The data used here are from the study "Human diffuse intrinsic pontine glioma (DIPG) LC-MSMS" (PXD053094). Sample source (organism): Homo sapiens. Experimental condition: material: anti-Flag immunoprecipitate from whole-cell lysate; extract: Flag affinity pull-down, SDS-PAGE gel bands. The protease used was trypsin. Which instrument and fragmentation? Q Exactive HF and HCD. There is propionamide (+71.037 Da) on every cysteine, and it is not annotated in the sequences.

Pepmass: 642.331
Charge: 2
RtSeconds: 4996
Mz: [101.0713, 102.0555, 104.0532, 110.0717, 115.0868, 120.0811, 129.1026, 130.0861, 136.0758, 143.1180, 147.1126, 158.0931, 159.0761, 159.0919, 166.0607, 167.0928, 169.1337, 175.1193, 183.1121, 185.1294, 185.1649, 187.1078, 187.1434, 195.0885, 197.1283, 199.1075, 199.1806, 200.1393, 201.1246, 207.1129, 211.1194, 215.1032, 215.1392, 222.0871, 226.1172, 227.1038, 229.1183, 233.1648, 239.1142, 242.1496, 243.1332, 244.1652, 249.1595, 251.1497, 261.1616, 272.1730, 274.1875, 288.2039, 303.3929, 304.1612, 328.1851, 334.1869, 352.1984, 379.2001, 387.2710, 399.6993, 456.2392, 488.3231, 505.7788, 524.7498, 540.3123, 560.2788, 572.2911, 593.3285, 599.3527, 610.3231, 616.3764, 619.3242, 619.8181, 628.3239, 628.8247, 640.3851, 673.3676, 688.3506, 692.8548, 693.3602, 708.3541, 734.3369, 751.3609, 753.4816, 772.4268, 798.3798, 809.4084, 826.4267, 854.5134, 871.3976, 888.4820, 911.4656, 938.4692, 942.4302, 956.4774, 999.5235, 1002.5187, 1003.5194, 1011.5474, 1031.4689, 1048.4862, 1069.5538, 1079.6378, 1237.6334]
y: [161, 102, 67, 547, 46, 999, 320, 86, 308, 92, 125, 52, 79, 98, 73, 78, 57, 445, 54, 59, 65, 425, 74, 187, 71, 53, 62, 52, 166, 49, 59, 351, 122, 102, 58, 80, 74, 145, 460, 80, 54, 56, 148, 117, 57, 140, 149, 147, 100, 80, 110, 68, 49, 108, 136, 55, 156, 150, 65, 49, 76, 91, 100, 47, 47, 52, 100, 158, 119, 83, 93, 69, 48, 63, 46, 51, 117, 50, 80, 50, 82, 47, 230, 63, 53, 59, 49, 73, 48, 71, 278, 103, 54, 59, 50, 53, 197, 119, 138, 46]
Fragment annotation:
ion	m/z
y1 +K	147.11
y3 +TM	379.20
y5 +TI	593.33
y6 +D	708.35
y7 +T	809.41
y8 +F	956.48
y9 +L	1069.55
b2 +DV	215.10
b3 +L	328.19
y1-H2O	129.10
y1-NH3	130.09
y8-H2O	938.47
a2	187.11
imm M	104.05
imm F	120.08
Best hit: DVLFTDTITMK - 99%
Molecular formula: C57H94N12O19S; Intensity explained: 29%; Bond coverage: 7 of 10; Protein's organism: Homo sapiens